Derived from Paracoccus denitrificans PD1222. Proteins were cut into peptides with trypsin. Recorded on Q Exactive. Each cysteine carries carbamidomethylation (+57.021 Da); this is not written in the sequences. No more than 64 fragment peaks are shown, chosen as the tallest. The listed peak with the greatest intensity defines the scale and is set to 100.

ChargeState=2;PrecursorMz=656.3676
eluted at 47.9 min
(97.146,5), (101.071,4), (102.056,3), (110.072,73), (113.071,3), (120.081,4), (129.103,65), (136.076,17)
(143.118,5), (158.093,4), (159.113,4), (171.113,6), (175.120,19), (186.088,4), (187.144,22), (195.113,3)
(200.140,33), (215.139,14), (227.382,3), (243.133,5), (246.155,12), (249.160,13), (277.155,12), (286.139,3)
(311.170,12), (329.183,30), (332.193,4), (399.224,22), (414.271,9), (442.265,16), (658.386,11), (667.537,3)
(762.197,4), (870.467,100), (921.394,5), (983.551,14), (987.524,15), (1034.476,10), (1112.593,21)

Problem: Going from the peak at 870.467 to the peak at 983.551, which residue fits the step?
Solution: The difference is 113.084, which corresponds to leucine or isoleucine (L/I), residue mass 113.084.

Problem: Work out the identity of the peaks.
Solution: y1 +R at 175.120, y2 +A at 246.155, y6 at 658.386, y8 +PD at 870.467, y9 +I at 983.551, y10 +E at 1112.593, b2 +AK at 200.140, b3 +E at 329.183, b4 +I at 442.265, y1-NH3 at 158.093, b3-H2O at 311.170, a4 at 414.271, VA-CO internal at 143.118, VA internal at 171.113, EI-CO internal at 215.139, EI internal at 243.133, DLVA internal at 399.224, imm(E) at 102.056

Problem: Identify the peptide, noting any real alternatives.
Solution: AKEIPDLVAEAR
Probability correct: 0.99
Runners-up: none

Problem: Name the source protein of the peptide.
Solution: Large ribosomal subunit protein bL25 (rplY, A1B9E9), residues 2 to 13.